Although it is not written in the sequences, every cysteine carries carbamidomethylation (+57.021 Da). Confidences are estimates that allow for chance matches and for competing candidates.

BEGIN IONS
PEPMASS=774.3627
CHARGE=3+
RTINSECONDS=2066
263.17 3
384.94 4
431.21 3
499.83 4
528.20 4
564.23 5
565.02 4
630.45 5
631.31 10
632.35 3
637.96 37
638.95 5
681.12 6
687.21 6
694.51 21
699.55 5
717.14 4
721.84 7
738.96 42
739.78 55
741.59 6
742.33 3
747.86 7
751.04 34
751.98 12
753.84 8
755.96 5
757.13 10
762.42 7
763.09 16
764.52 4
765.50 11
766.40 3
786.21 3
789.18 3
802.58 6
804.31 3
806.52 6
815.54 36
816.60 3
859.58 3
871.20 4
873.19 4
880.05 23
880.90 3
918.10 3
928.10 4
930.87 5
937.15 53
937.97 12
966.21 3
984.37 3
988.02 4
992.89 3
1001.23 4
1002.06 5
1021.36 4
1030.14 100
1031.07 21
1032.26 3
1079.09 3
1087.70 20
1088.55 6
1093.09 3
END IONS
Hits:
* FDGENEELIFEDDHPFIVR - 0.99
Chemical formula: C105H149N25O35
Calculated mass: 2320.0648 Da
Precursor mass error: +0.6 ppm
Backbone bonds with an ion: 9 of 18
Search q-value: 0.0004
Stretches of unproven order: G3-E4, F10-H14, P15-R19
What each peak is: 631.31 -> y5; 637.96 -> y10++; 694.51 -> y11++; 751.04 -> y12++; 815.54 -> y13++; 880.05 -> y14++; 937.15 -> y15++; 1030.14 -> y17++; 1087.70 -> y18++; 263.17 -> b2; 431.21 -> b4-H2O; 804.31 -> b7-NH3; 632.35 -> y5 13C

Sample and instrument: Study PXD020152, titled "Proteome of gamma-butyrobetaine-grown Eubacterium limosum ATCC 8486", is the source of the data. Sample species: Eubacterium limosum. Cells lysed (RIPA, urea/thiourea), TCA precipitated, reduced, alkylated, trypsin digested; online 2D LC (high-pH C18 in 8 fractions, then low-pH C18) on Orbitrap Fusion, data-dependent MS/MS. Sample details: strain: ATCC 8486; genome: CP019962.1; material: cells; treatment: gamma-butyrobetaine as growth substrate; dose: 50 mM; medium: defined anaerobic low salt medium. The sample was digested using trypsin. Note that the instrument was Orbitrap Fusion. Fragment m/z values are accurate only to about 0.5.